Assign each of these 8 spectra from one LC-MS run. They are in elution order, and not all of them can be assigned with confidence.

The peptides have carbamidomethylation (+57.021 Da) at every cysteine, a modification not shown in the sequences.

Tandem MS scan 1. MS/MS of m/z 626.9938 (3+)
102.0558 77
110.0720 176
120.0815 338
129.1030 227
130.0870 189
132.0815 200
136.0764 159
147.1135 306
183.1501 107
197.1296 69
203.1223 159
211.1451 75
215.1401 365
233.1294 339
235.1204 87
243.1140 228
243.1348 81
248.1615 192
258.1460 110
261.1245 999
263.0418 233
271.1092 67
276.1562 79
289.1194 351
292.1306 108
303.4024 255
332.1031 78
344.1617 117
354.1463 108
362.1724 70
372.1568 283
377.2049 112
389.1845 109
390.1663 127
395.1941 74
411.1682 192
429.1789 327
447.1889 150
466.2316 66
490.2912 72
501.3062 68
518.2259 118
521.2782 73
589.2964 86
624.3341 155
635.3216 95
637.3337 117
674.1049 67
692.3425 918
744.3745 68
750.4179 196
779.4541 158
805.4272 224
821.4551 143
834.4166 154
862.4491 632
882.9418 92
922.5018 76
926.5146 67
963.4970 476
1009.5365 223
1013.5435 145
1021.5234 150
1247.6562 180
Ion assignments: y1 147.1135, y1-H2O 129.1030, y1-NH3 130.0870, y10 1247.6562, immonium H 110.0720, immonium Y 136.0764, y10^2 624.3341, y13^2 834.4166, y8 1013.5435, y3 377.2049, y2-H2O 258.1460, a2 183.1501, y14^2 882.9418, y2 276.1562, immonium E 102.0558, b2 211.1451, y4 490.2912, y12-NH3^2 744.3745, y7 926.5146
Top candidate: LPYQEPHSWIHLTEK at M+1 (0.99)
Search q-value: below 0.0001 | Observed mass: 1877.960 Da (M+1 peak)

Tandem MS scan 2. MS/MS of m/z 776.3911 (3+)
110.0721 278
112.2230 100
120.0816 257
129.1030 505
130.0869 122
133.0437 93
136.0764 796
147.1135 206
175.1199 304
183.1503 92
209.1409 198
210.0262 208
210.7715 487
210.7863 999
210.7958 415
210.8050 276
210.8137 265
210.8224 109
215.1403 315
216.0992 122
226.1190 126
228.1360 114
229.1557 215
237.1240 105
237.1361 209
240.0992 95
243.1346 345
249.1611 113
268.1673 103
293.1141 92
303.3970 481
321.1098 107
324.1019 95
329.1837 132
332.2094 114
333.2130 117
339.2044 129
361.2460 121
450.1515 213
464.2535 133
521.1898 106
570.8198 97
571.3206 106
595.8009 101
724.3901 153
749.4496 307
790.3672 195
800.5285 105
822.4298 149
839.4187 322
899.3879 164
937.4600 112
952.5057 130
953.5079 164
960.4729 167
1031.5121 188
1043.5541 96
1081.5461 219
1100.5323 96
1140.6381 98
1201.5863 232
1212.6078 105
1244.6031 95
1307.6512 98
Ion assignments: immonium Y 136.0764, y1-H2O 129.1030, b2 243.1346, y7 839.4187, a2 215.1403, immonium H 110.0721, immonium F 120.0816, y9 1081.5461, y4-NH3^2 237.1361, y1 147.1135, y8 13C 953.5079, y6 724.3901, y8 952.5057, y1-NH3 130.0869, y3 361.2460, y10 1244.6031
Top candidate: LEVHTSKGETYELDFSETLK at M+1 (0.90)
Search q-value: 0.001 | Observed mass: 2326.151 Da (M+1 peak)

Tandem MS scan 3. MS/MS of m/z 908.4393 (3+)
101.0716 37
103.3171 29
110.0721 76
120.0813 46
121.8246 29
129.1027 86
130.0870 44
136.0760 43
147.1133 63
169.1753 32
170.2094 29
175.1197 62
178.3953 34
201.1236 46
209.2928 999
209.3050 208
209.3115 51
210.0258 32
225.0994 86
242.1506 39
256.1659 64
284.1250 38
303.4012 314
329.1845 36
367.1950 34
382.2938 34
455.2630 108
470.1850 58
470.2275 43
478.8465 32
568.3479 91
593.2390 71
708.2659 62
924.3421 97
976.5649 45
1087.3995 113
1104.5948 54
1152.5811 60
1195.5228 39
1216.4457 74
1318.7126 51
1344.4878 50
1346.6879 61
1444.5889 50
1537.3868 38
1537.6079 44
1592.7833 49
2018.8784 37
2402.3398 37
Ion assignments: y8 1087.3995, b5 455.2630, y7 924.3421, b6 568.3479, y9 1216.4457, y4 593.2390, int(AAL) 256.1659, y1 175.1197, y5 708.2659, int(PEGVS) 470.2275, immonium Y 136.0760, int(PEG) 284.1250, immonium Q 101.0716, int(SLQ) 329.1845, b4-NH3 367.1950
Top candidate: LAQAALPEGVSLQVQEYTDDCEER at M+2 (0.90)
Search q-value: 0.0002 | Observed mass: 2722.296 Da (M+2 peak)

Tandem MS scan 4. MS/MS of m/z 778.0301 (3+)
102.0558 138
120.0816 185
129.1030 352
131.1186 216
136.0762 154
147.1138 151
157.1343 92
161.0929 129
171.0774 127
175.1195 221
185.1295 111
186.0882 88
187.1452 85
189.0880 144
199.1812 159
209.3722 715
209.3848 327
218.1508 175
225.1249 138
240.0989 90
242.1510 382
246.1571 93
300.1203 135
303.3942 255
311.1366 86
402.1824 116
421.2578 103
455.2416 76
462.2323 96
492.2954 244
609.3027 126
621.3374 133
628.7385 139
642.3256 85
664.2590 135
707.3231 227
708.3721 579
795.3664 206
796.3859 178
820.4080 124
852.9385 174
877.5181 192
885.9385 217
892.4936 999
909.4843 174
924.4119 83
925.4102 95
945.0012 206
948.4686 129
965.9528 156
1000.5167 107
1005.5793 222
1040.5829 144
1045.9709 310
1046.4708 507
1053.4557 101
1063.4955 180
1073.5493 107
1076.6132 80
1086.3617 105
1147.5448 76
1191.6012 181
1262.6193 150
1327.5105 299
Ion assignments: y8 892.4936, y6 708.3721, y20^2 13C 1046.4708, b2 242.1510, y20^2 1045.9709, b13 1327.5105, y4 492.2954, y9 1005.5793, y1 175.1195, y18^2 885.9385, immonium F 120.0816, y19^2 965.9528, b2-NH3 225.1249, immonium E 102.0558, y5 621.3374, b3 402.1824, y3 421.2578, y10 1076.6132
Top candidate: LQCCPTSDGSGAAILASEAFVR plus a sodium ion in place of a proton (+21.982 Da), site not determined (0.90)
Observed mass: 2331.068 Da

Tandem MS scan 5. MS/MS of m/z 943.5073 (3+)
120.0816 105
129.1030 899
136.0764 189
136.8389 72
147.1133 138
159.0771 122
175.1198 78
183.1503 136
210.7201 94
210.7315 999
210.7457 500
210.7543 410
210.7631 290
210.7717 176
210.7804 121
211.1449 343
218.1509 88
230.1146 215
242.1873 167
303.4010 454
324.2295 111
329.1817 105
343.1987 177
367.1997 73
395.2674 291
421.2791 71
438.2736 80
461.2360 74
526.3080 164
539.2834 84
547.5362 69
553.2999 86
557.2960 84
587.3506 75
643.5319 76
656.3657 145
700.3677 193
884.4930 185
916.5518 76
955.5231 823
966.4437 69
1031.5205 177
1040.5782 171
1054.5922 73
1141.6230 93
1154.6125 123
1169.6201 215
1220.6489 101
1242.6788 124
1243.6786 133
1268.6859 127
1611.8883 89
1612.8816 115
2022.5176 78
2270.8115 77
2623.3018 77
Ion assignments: y1-H2O 129.1030, y5 700.3677, immonium Y 136.0764, y7 884.4930, y9 1040.5782, b2 242.1873, b13^2 656.3657, y1 147.1133, y11 13C 1243.6786, y11 1242.6788, immonium F 120.0816, y10 1141.6230, b4-NH3^2 218.1509, y4 553.2999, y3 438.2736
Top candidate: LKPLIAMPTTSGTGSETTGVAIFDYKK at M+2 (0.90)
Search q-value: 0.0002 | Observed mass: 2827.500 Da (M+2 peak)

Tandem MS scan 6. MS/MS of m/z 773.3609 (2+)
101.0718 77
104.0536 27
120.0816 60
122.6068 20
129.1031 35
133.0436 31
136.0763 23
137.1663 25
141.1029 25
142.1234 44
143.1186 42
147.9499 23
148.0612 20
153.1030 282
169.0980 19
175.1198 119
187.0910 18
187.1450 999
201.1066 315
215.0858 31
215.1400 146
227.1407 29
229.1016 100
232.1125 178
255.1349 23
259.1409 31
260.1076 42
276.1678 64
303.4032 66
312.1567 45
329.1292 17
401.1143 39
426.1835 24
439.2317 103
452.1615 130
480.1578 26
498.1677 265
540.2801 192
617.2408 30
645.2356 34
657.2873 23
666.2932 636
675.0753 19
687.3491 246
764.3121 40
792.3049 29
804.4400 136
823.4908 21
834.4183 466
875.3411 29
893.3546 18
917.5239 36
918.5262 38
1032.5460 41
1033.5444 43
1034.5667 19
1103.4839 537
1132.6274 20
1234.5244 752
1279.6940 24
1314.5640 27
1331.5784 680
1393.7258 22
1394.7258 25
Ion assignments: a2 187.1450, y10 1234.5244, y11 1331.5784, y11^2 666.2932, y9 1103.4839, y6 834.4183, int(PM-CO) 201.1066, int(PMDGD(-18.01)) 498.1677, y5 687.3491, y4 540.2801, b2 215.1400, y1 175.1198, y3 439.2317, int(PM) 229.1016, y2 276.1678, immonium F 120.0816, int(MDGD(-18.01)) 401.1143, int(PMDGD(-18.01)F) 645.2356, y2-NH3 259.1409, immonium M 104.0536, immonium Y 136.0763, y11-H2O^2 657.2873
Top candidate: TIPMDGD(-18.01)FFTYTR (0.50); alternatively TIPMD(-18.01)GDFFTYTR (0.40)
Observed mass: 1544.707 Da

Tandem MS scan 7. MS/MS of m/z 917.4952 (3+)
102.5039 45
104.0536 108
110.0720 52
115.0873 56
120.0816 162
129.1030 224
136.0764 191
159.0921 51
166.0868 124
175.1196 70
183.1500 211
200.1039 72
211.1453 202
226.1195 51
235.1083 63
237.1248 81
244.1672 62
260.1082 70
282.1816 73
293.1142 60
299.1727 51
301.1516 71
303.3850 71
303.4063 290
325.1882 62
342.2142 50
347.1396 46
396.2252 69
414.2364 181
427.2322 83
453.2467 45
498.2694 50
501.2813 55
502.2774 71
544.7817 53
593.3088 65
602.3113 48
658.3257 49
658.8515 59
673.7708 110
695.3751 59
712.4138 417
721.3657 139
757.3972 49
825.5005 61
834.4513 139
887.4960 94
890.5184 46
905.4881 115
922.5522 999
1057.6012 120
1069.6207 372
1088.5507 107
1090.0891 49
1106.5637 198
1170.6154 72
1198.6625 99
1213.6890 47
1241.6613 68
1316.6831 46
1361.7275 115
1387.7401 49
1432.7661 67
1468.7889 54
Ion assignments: y8 922.5522, y6 712.4138, y9 1069.6207, int(PL-CO) 183.1500, int(PL) 211.1453, immonium Y 136.0764, immonium F 120.0816, b8 834.4513, b7 721.3657, y11 1361.7275, b9 905.4881, y10 1198.6625, int(PLA) 282.1816, int(AQ) 200.1039, y4 502.2774, y1 175.1196, y12 1432.7661, b6 593.3088, int(AY) 235.1083, y7 825.5005, int(YE) 293.1142, immonium H 110.0720, b4^2 226.1195, b9^2 453.2467
Top candidate: AIEHAAQLASDPLAYEFPLPLAQQR at M+1 (0.90)
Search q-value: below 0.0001 | Observed mass: 2749.464 Da (M+1 peak)

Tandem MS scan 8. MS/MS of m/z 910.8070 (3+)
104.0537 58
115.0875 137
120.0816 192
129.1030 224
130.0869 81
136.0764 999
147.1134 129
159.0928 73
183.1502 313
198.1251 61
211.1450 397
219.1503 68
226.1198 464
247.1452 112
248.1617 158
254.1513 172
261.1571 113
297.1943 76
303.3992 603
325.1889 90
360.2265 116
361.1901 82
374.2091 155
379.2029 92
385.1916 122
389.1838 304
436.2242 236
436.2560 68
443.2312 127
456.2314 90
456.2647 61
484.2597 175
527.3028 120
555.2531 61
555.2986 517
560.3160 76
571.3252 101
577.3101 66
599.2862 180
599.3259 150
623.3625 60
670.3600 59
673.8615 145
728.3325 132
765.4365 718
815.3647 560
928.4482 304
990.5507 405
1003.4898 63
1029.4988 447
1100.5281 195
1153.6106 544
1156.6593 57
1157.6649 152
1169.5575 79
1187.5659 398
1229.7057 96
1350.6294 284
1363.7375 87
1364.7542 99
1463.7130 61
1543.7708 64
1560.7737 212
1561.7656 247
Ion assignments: immonium Y 136.0764, b8 765.4365, y7 815.3647, b11 1153.6106, b6 555.2986, b3 226.1198, y9 1029.4988, b10 990.5507, y11 1187.5659, int(PI) 211.1450, int(PI-CO) 183.1502, y8 928.4482, int(PQY) 389.1838, y12 1350.6294, y4 436.2242, y1-H2O 129.1030, y10 1100.5281, y5 599.2862, int(PGVMV) 484.2597, int(PGV) 254.1513, y2 248.1617, int(PIPQY) 599.3259, y6 728.3325, y1 147.1134, int(PGVM) 385.1916, a6 527.3028, y3 379.2029, b4 325.1889, b5 456.2314, y3-H2O 361.1901, y1-NH3 130.0869, y11-H2O 1169.5575, a4 297.1943, int(PIPQ) 436.2560, y13 1463.7130, a3 198.1251, immonium M 104.0537
Top candidate: APGVMVPIPQYP(+15.99)LYSATISEYGMTK at M+1 (0.90)
Observed mass: 2729.399 Da (M+1 peak)

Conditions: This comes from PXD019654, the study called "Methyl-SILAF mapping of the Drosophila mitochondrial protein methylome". This one is from Drosophila melanogaster. The digest was prepared with trypsin. The spectra were recorded with HCD fragmentation.